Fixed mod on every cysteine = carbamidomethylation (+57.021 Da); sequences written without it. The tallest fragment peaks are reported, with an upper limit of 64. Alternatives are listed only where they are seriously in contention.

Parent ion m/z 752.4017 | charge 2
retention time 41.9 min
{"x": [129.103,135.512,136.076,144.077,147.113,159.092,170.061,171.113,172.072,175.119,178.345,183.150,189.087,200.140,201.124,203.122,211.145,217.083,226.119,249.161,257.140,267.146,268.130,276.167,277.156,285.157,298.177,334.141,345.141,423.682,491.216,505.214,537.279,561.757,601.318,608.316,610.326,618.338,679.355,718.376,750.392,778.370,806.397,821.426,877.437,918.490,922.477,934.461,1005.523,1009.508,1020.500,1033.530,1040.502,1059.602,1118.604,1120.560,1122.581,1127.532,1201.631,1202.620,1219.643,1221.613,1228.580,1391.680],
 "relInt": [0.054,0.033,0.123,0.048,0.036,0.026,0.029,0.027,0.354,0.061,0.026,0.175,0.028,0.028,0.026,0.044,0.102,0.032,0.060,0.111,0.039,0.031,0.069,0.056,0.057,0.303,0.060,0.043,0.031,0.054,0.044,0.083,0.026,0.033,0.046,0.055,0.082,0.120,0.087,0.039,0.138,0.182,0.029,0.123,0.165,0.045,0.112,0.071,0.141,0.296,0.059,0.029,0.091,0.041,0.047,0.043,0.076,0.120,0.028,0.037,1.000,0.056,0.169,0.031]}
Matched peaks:
a2	144.08
internal-GI	171.11
b2	172.07
y1	175.12
internal-IP-CO	183.15
internal-ST	189.09
internal-LS	201.12
internal-IP	211.15
b3-H2O	267.15
b3-NH3	268.13
y2	276.17
b3	285.16
internal-PLS	298.18
y4	537.28
y12-H2O^2	601.32
y5	608.32
y12^2	610.33
y6	679.36
y7	750.39
y8	821.43
y9	922.48
y10	1009.51
y12-H2O	1201.63
y12-NH3	1202.62
y12	1219.64
Likeliest peptide: NGIPLSTAAAANFTR [very high]
Molecular formula: C65H106N20O21; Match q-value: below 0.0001; Measured neutral mass: 1502.789 Da; Order taken from the database: N1-G2, P4-L5, N12-F13
Looks chimeric with: LYTSYVCPFAQR/2 at m/z 752.87, with b2 277.16, y5 618.34, y6 778.37, y7 877.44, y8 1040.50, y9 1127.53, y10 1228.58

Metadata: organism=Arabidopsis thaliana. Label-free proteomics of Arabidopsis seedlings overexpressing AtYchF1 or AtRPS7 in their respective knockdown mutant backgrounds. Lines expressing interaction-deficient mutant forms are included to assess the functional significance of the YchF1–RPS7 interaction, with Columbia wild type as a control. Sample details: material: whole seedlings; time: 11 days old. The peptides come from proteins digested with trypsin. Mass spectrometer Orbitrap Fusion Lumos, fragmentation HCD.